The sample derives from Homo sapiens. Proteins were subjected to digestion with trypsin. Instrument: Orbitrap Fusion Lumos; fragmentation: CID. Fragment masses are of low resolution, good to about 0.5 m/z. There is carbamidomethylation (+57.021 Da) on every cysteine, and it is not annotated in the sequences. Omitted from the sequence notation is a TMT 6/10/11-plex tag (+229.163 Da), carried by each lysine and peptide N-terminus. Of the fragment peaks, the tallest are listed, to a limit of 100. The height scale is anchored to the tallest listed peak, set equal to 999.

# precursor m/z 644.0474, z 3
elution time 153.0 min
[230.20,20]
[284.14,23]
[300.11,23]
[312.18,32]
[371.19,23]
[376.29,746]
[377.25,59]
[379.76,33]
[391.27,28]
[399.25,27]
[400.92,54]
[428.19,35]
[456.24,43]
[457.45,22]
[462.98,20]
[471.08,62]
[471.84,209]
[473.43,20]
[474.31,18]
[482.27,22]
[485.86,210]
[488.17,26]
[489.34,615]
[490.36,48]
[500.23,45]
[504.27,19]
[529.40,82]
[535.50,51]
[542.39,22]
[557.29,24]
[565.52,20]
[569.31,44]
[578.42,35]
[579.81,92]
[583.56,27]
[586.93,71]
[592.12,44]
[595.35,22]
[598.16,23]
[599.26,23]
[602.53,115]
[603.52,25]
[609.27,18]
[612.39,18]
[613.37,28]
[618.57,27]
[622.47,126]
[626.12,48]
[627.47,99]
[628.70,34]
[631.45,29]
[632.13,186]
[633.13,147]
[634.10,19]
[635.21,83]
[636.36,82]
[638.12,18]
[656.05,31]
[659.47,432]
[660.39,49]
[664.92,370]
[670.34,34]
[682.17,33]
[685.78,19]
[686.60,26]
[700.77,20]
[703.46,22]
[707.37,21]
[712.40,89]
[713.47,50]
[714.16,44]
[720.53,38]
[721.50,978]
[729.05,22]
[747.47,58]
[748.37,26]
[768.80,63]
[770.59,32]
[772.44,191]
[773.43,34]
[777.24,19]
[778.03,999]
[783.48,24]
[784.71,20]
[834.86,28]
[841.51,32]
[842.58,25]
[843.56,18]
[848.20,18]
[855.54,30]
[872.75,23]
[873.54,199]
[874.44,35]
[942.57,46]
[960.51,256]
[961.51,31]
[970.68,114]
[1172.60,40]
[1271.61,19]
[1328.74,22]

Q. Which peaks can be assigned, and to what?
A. 376.29 = y1 | 489.34 = y2 | 602.53 = y3 | 659.47 = y4 | 970.68 = y7 | 485.86 = y7^2+ | 579.81 = y9^2+ | 772.44 = b5 | 960.51 = b7 | 1172.60 = b9 | 1328.74 = b11 | 664.92 = b11^2+ | 721.50 = b12^2+ | 778.03 = b13^2+ | 471.84 = b7-H2O^2+ | 712.40 = b12-H2O^2+ | 529.40 = b8^2+ or y8^2+ | 627.47 = b10-H2O^2+ or y10-H2O^2+ | 873.54 = y6 or b6 | 377.25 = y1 M+1 | 490.36 = y2 M+1 | 603.52 = y3 M+1 | 660.39 = y4 M+1 | 773.43 = b5 M+1 | 961.51 = b7 M+1

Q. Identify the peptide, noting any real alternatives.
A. NSDLLTSPDVGLLK
Confidence: near certain, 99%

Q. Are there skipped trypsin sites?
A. No missed sites.

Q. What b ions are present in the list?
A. b5, b7, b9, b11, b12 and b13.

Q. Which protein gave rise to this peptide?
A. Transcription factor Jun (JUN, P05412), residues 57 to 70.

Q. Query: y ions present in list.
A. y1, y2, y3, y4, y7 and y9.